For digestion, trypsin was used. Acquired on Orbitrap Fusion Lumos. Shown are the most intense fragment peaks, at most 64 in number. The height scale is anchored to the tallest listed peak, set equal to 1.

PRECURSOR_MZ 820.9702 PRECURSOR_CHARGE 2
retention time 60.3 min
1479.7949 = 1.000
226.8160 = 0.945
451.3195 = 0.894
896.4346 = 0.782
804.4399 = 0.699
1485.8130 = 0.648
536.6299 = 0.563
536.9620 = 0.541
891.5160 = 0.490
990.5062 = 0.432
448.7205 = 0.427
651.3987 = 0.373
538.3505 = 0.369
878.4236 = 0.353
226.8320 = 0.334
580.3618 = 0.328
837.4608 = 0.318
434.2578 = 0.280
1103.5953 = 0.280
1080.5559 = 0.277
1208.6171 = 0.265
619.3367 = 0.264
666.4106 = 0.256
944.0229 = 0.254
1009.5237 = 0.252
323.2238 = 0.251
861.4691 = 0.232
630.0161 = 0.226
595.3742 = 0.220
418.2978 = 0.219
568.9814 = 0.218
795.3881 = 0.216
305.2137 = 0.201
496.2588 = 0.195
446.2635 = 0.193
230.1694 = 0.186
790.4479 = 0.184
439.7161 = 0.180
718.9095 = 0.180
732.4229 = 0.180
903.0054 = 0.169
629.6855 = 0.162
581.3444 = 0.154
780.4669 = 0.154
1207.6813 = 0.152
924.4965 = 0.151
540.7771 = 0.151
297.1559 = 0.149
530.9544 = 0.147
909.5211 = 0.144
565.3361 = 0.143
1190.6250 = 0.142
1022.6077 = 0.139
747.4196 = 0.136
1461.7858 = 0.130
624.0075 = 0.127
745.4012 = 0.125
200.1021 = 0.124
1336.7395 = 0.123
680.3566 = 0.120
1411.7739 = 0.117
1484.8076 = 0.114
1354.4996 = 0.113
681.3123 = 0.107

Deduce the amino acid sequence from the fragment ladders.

Precursor m/z 820.9702 at 2+ works out to 1639.926 Da neutral mass.

The y series is read from the C-terminus and starts from water plus a proton (19.018):
y1 451.3195: +432.3017 = K(+304.21)
y2 538.3505: +87.0310 = S
y4 780.4669: +242.1164 = a gap consistent with E + L/I, or N + Q
y5 909.5211: +129.0542 = E
y6 1022.6077: +113.0866 = L/I
y8 1207.6813: +185.0736 = a gap consistent with A + N, or G + Q
From the final y ion to the whole peptide (MH+): 433.25 = E with the terminal +304.21

Start at 1.007 (a proton) and follow the b series from the N-terminus:
b1 434.2578: +433.2505 = E with the terminal +304.21
b3 619.3367: +185.0789 = a gap consistent with A + N, or G + Q
b4 732.4229: +113.0862 = L/I
b5 861.4691: +129.0462 = E
b6 990.5062: +129.0371 = E
b7 1103.5953: +113.0891 = L/I
b8 1190.6250: +87.0297 = S
From the last b ion to the whole peptide (MH+, less water): 432.30 = K(+304.21)

That gives (tmtpro)-E[gap 185.0789]LEELSK(tmtpro); these steps do not settle the rest. L is written for L/I.

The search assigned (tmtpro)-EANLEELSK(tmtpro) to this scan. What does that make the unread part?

Gap 185.0789 -> AN (185.080)
Peptide mass: 1639.928 Da (calculated).

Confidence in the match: 0.99
Marked peaks:
305.2137	intact tag
434.2578	b1
446.2635	y5-H2O(2+)
451.3195	y1
538.3505	y2
619.3367	b3
732.4229	b4
780.4669	y4
861.4691	b5
891.5160	y5-H2O
909.5211	y5
990.5062	b6
1022.6077	y6
1103.5953	b7
1190.6250	b8
1207.6813	y8
Probable second peptide in the scan: (tmtpro)-LM(ox)DDTIAQVQTSGEAEK(tmtpro)/3 at m/z 820.76, with b2 565.3361, y2 580.3618, y3 651.3987, b3 680.3566, b4 795.3881, y5 837.4608, b5 896.4346, y6 924.4965, b6 1009.5237, b7 1080.5559, b8 1208.6171